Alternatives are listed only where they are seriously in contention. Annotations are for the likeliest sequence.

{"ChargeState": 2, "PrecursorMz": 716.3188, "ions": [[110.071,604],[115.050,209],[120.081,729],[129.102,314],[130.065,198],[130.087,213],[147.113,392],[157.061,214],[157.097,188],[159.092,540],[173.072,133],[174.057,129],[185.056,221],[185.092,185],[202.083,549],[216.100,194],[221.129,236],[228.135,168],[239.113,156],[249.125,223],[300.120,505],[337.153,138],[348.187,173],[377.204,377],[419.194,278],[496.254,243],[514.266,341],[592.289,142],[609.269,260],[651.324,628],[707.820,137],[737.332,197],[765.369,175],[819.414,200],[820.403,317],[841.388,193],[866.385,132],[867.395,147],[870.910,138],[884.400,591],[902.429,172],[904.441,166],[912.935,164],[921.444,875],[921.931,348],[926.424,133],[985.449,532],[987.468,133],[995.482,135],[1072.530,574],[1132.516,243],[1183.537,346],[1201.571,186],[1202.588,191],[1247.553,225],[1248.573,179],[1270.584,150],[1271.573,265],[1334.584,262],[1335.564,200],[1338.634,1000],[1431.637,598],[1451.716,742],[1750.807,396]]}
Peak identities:
y1 +K	147.113
y3 +NS	348.187
y5 +NM(+15.99)	609.269
y6 +Q	737.332
y7 +F	884.400
y8 +T	985.449
y9 +F	1132.516
y10 +D	1247.553
y11 +S	1334.584
b2 +PS	185.092
b3 +D	300.120
y1-18	129.102
y1-17	130.087
y7-64	820.403
y7-18	866.385
y8-64	921.444
y10-64	1183.537
y11-64	1270.584
a2	157.097
p	1431.637
imm(F)	120.081
Leading candidate: PSDFTFQNM(+15.99)NSK (fairly high, 90%)
Modified residues: oxidation on M9 | Elemental formula: C61H90N16O22S | Calculated monoisotopic mass: 1430.6136 Da | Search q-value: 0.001 | From protein: Serine/threonine-protein kinase 38 (STK38, Q15208) | Position in protein: 254-265 | Species: Homo sapiens | Observed mass: 1430.623 Da | Peptide ends: one end was not made by the enzyme | Order not shown by the fragments: N8-M9, N10-S11

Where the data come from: The biological material was derived from Homo sapiens. Recorded for this sample: strain: HEK293T; material: cells; treatment: insulin; dose: 100 nM; time: 30 min; extract: anti-FLAG immunoprecipitation. Proteins were cut into peptides with trypsin. The instrument used was Orbitrap Fusion Lumos. Fragment m/z values are singly charged equivalents where a charge could be assigned, and as recorded otherwise.